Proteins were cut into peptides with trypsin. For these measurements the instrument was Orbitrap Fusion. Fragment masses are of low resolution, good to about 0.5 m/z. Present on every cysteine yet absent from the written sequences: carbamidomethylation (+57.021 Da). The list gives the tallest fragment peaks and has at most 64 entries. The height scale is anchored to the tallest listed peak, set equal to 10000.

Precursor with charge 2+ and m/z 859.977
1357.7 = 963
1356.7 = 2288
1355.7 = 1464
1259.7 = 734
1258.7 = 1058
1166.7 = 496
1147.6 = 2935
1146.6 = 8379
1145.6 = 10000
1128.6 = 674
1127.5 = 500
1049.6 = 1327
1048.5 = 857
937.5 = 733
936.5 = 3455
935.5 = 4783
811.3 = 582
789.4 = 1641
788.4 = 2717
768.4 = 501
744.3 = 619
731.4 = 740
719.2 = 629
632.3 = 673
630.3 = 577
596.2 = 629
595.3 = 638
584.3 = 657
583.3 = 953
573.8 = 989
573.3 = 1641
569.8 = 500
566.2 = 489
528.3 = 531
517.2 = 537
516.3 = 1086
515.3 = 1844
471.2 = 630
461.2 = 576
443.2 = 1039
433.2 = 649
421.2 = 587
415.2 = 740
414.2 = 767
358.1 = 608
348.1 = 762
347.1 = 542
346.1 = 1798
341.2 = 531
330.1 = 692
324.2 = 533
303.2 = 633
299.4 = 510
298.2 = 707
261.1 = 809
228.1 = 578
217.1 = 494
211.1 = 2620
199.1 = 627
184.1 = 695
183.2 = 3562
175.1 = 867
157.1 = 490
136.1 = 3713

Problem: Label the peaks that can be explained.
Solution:
175.1	y1
303.2	y3
515.3	y5
630.3	y6
731.4	y7
788.4	y8
935.5	y9
1048.5	y10
1145.6	y11
573.3	y11++
1258.7	y12
1355.7	y13
461.2	b4
157.1	y1-H2O
228.1	y2-H2O
1127.5	y11-H2O
1128.6	y11-NH3
183.2	b2-H2O
346.1	b3-H2O
443.2	b4-H2O
433.2	a4
136.1	imm Y
789.4	y8 isotope
936.5	y9 isotope
1146.6	y11 isotope
1259.7	y12 isotope

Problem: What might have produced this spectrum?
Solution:
1. ISYPLPIFGTDLVGAR (near certain)

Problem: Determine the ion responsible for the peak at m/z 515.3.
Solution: Peak at m/z 515.3, assigned y5: the last 5 residues (LVGAR), charge 1+.

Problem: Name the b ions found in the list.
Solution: b4.